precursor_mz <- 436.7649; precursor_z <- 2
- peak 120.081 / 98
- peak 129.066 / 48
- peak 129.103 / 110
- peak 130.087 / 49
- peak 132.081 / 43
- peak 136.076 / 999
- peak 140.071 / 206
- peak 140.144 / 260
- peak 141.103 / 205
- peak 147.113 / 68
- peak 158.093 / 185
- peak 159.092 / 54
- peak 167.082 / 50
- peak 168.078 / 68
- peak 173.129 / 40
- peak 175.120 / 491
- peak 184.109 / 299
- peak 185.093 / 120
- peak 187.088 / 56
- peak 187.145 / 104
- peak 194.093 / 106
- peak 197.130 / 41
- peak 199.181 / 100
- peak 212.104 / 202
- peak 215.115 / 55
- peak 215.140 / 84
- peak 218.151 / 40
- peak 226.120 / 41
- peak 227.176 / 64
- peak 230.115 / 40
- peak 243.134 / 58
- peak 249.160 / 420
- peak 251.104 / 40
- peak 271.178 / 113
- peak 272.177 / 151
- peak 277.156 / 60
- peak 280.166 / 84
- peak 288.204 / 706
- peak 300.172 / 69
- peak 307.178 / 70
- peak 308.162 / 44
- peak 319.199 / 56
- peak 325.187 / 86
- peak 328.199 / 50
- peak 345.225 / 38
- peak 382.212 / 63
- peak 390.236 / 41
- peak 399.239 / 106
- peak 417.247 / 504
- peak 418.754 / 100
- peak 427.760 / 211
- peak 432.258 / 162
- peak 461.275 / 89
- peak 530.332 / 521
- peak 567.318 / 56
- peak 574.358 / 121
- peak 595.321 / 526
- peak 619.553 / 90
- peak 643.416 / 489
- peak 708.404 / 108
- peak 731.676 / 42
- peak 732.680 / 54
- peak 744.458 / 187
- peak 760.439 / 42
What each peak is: y1 175.120; y2 288.204; y3 417.247; y4 530.332; y5 643.416; y6 744.458; b2 230.115; y1-NH3 158.093; y2-NH3 271.178; y3-H2O 399.239; b2-H2O 212.104; b3-H2O 325.187; b5-H2O 567.318; parent-H2O 2+ 427.760
Match: QTLIEIR
Certainty: 0.99
Molecular formula: C38H69N11O12
Matched intensity: 39%
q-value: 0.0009
Source protein: Kelch-like protein 8 (KLHL8, Q9P2G9)
Residues: 105-111
Taxon: Homo sapiens
Neutral mass: 871.515 Da
Order not fixed by the main ion series: none

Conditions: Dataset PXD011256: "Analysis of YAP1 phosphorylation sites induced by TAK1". The sample was sourced from Homo sapiens. The study maps YAP residues phosphorylated by the kinase TAK1. Flag-tagged YAP was immunoprecipitated from HEK293T cells co-transfected with HA-tagged wild-type TAK1 or a kinase-dead TAK1 mutant, and its phosphorylation sites were compared by LC-MS/MS. Experimental condition: strain: HEK293T; material: cells; genotype: Flag-YAP with HA-TAK1 kinase-dead overexpression; extract: anti-Flag immunoprecipitate (YAP). Proteins were subjected to digestion with trypsin. Recorded with HCD fragmentation (instrument: LTQ Orbitrap Elite).